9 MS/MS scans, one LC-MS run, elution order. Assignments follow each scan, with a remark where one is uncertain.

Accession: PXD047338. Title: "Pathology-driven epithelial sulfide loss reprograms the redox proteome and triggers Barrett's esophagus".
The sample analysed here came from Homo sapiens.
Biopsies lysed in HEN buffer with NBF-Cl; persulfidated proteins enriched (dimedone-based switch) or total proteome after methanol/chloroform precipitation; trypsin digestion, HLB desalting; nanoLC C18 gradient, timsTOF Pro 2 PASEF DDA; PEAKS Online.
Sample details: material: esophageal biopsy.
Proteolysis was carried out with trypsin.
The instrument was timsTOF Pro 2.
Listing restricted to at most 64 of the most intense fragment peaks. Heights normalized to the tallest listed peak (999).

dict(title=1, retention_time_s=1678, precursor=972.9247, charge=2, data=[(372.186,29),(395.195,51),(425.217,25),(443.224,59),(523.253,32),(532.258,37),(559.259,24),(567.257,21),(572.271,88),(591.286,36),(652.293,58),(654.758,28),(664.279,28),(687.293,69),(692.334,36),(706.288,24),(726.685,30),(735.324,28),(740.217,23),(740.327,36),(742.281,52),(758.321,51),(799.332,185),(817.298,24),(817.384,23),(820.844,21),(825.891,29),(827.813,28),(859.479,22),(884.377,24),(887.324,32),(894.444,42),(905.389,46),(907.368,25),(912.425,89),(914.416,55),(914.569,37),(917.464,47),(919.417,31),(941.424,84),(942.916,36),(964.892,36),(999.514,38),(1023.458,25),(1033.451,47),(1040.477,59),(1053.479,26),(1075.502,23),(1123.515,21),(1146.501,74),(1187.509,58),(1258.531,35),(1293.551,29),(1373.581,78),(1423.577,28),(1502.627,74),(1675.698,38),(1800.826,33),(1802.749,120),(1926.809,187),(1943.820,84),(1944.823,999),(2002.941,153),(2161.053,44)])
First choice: AAQTAEDAM[Oxidation]QIMEQM[Dioxidation]TK
Match probability: 50%
Other candidates: AAQTAEDAM[Oxidation]QIM[Dioxidation]EQMTK (prob. 35%)
Protein match: CAP-Gly domain-containing linker protein 1 (CLIP1, P30622)
Fragment assignments, assuming the first:
799.332,y(6)
912.425,y(7)
1040.477,y(8)
1187.509,y(9)
1258.531,y(10)
1373.581,y(11)
1502.627,y(12)
1802.749,y(15)
372.186,b(4)
443.224,b(5)
572.271,b(6)
687.293,b(7)
758.321,b(8)
1146.501,b(11)
1023.458,y(8)-NH3
1123.515,y(9)-CH4SO
425.217,b(5)-H2O
740.327,b(8)-H2O
1944.823,precursor

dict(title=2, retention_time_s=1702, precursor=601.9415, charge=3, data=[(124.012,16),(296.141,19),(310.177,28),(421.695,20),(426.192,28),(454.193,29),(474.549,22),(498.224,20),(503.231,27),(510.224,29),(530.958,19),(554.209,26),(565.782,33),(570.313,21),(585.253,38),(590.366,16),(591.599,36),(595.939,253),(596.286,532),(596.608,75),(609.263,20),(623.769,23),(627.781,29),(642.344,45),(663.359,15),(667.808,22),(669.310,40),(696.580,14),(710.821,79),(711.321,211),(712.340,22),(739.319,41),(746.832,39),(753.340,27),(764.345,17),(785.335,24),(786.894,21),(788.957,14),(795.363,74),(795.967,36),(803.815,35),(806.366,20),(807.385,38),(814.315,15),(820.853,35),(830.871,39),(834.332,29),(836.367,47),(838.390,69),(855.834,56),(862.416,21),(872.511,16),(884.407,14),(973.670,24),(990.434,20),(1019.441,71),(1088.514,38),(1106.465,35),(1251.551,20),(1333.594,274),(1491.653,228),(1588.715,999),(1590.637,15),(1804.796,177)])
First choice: QSPASPERDYSP[Oxidation]YYK
Match probability: 30%
Fragment assignments:
310.177,y(2)
836.367,y(6)
1333.594,y(10)
710.821,y(11)²⁺
1491.653,y(12)
1588.715,y(13)
838.390,y(14)²⁺
454.193,b(5)-NH3
739.319,b(13)-NH3²⁺
820.853,b(14)-NH3²⁺
595.939,precursor-H2O³⁺
498.224,internal PERD

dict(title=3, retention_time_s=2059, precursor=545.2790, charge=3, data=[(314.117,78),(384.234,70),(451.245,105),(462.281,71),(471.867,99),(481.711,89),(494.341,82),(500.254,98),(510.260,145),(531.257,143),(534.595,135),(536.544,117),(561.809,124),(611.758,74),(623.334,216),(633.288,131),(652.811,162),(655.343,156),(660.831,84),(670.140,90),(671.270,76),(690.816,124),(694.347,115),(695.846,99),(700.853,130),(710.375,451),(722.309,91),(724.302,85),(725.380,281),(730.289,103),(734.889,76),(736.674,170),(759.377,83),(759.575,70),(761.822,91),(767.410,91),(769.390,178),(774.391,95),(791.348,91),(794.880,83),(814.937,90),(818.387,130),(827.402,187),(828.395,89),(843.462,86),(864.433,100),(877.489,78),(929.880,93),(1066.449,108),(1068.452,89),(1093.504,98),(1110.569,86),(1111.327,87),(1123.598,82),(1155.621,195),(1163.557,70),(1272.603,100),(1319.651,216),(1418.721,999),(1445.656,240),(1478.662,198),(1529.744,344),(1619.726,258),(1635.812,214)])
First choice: SQVRPSDGPSQ[Deamidated]IAYK
Match probability: 90%
Explained intensity: 32%
Protein match: Envoplakin (EVPL, Q92817)
Fragment assignments:
623.334,y(5)
710.375,y(6)
864.433,y(8)
1163.557,y(11)
1319.651,y(12)
1418.721,y(13)
655.343,b(6)
827.402,b(8)
700.853,y(13)-H2O²⁺
1529.744,y(14)-NH3
384.234,internal QVR

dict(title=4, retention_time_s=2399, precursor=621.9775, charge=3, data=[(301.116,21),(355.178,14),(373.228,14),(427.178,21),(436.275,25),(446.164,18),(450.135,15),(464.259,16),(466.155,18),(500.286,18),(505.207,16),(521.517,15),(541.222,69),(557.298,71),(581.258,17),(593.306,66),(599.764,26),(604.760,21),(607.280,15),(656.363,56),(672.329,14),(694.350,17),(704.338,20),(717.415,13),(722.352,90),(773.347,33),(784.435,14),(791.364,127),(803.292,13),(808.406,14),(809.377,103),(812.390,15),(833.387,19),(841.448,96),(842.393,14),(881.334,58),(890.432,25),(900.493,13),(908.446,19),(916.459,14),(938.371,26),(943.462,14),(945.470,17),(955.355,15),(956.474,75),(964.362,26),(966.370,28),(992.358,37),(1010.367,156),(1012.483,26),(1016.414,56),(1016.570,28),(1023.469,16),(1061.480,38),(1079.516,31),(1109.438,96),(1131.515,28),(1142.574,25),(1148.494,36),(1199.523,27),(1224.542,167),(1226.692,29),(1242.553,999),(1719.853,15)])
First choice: HINVEESVDGQVVSSHK
Match probability: 99%
Explained intensity: 25%
Protein match: Keratin, type I cytoskeletal 15 (KRT15, P19012)
Peptide ends: one end was not made by the enzyme
Fragment assignments:
557.298,y(5)
656.363,y(6)
784.435,y(7)
841.448,y(8)
956.474,y(9)
1142.574,y(11)
464.259,b(4)
593.306,b(5)
722.352,b(6)
809.377,b(7)
908.446,b(8)
1023.469,b(9)
704.338,b(6)-H2O
791.364,b(7)-H2O
890.432,b(8)-H2O
694.350,a(6)

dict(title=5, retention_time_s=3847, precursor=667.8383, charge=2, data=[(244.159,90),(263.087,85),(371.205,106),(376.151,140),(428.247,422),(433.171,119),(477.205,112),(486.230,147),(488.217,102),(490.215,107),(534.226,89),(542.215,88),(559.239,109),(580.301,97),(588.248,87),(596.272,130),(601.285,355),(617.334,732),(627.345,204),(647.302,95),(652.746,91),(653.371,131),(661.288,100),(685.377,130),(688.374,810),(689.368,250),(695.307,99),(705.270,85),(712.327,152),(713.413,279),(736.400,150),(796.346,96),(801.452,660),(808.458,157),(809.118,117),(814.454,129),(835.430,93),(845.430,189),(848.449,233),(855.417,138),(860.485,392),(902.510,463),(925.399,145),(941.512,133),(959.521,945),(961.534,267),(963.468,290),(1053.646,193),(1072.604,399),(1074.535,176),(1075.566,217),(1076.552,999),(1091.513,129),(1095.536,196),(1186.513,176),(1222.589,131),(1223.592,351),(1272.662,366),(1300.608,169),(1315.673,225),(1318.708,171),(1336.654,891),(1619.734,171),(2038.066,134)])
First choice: N[Deamidated]M[Oxidation]LGTLAGANSLR
Match probability: 99%
Explained intensity: 30%
Protein match: Plakophilin-1 (PKP1, Q13835)
Fragment assignments:
617.334,y(6)
688.374,y(7)
801.452,y(8)
902.510,y(9)
959.521,y(10)
1072.604,y(11)
376.151,b(3)
433.171,b(4)
534.226,b(5)
647.302,b(6)
941.512,y(10)-H2O

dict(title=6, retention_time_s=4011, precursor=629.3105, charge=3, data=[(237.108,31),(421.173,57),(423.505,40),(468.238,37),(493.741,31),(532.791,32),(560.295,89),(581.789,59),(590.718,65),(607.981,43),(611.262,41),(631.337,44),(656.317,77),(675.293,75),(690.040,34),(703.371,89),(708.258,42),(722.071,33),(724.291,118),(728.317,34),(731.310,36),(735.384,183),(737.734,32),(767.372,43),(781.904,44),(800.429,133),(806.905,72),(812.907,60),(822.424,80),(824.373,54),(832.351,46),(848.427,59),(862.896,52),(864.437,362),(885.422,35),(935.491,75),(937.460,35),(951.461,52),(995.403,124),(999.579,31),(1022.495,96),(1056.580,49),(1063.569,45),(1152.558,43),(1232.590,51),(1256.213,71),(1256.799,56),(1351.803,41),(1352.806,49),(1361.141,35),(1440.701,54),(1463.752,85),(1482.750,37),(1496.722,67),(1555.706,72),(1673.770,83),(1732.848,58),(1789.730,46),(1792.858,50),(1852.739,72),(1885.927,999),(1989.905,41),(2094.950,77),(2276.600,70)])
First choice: KDW[Oxidation]YDVKAPAM[Oxidation]FNIR
Match probability: 30%
Fragment assignments:
767.372,y(6)
864.437,y(7)
935.491,y(8)
468.238,y(8)²⁺
1063.569,y(9)
724.291,b(5)
951.461,b(7)
1022.495,b(8)
812.907,y(13)-H2O²⁺
607.981,precursor-CH4SO³⁺
1885.927,precursor

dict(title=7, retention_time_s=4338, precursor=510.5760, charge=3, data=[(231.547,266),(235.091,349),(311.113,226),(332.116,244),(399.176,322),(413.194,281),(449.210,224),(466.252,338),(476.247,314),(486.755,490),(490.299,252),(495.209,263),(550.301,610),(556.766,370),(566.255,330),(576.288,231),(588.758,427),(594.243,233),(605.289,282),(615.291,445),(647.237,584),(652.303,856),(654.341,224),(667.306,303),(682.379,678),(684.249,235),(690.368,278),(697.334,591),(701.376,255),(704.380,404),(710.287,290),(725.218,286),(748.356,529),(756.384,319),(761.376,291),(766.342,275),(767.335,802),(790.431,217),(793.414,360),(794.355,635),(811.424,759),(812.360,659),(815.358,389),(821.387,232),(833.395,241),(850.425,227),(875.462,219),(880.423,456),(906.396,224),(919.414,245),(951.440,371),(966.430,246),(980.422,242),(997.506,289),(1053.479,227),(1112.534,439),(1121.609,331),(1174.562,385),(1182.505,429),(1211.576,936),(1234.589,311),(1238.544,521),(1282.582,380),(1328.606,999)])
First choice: AKFEELN[Deamidated]M[Oxidation]DLFR
Match probability: 50%
Fragment assignments:
550.301,y(4)
697.334,y(5)
812.360,y(6)
476.247,b(4)
605.289,b(5)
833.395,b(7)
980.422,b(8)
748.356,y(6)-CH4SO
794.355,y(6)-H2O

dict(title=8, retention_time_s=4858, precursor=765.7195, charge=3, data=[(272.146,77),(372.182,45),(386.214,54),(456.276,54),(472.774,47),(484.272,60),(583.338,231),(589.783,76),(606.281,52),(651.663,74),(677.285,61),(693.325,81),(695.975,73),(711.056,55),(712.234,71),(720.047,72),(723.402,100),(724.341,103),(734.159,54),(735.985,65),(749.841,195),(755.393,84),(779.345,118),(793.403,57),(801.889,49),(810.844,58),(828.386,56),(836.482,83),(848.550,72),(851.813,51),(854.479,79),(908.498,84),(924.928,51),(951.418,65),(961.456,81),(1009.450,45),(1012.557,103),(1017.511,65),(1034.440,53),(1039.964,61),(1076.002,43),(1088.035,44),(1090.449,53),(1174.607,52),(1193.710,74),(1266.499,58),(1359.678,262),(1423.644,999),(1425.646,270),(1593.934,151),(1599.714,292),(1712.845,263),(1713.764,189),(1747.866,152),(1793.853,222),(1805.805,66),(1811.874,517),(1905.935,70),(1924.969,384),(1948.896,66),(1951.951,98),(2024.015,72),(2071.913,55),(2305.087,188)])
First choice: GDVVIVLTGW[Dioxidation]RPGSGFTNTMR
Match probability: 20%
Other candidates: GDVVIVLTGWRPGSGFTNTM[Dioxidation]R (prob. 15%)
Fragment assignments, assuming the first:
749.841,y(13)²⁺
1599.714,y(14)
1811.874,y(16)
1924.969,y(17)
2024.015,y(18)
484.272,b(5)
583.338,b(6)
854.479,b(9)
1423.644,y(12)-H2O
1793.853,y(16)-H2O
836.482,b(9)-H2O
755.393,b(15)-NH3²⁺
456.276,a(5)

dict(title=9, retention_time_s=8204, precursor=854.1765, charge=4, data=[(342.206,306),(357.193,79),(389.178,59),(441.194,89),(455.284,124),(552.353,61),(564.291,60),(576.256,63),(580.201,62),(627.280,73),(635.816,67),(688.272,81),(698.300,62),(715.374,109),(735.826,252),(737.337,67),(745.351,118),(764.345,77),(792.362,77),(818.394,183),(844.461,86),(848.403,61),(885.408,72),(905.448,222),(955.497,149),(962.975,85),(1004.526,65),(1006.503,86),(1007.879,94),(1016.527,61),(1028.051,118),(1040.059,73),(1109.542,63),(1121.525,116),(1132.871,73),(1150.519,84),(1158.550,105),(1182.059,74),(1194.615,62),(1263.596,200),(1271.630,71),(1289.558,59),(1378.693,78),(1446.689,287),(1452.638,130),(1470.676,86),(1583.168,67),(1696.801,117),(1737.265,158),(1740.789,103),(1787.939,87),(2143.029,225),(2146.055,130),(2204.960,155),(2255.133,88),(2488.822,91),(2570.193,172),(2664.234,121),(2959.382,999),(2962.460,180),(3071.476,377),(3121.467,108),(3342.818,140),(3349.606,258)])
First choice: VLELPYQGEELSM[Oxidation]VILLPDDIEDESTGLKK plus an aluminium ion in place of three protons (+23.958 Da), site not determined
Match probability: 40%
Fragment assignments:
1006.503,y(9)
1470.676,y(13)
735.826,y(13)²⁺
792.362,y(14)²⁺
1696.801,y(15)
905.448,y(16)²⁺
2143.029,y(19)
2959.382,y(26)
342.206,b(3)
455.284,b(4)
1158.550,b(10)
1271.630,b(11)
1452.638,y(13)-H2O
3121.467,b(28)-H2O
389.178,internal PYQ